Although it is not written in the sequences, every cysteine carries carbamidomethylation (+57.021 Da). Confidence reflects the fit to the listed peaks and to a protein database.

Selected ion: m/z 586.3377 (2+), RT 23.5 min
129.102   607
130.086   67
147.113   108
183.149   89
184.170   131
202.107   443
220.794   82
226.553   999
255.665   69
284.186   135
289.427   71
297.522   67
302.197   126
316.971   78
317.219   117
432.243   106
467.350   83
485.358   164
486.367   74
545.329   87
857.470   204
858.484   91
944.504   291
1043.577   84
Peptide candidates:
  KVSPTNLN[+0.9840]GIK: confident
Modifications: deamidation on N8 | Precursor error: +0.0 ppm | Explained intensity: 38% | Bonds covered: 7 of 10 | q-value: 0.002 | Precursor neutral mass: 1170.661 Da
Peaks accounted for:
mz,ion
129.102,y1-H2O
944.504,y9
857.470,y8
317.219,y3
147.113,y1
432.243,y4
545.329,y5
1043.577,y10
130.086,y1-NH3

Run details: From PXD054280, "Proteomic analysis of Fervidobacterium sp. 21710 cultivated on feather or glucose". The sample: organism: Fervidobacterium sp; strain: DSM 21710; genome: CP126500. Peptides were generated by digestion with trypsin. MS used: Orbitrap Exploris 480.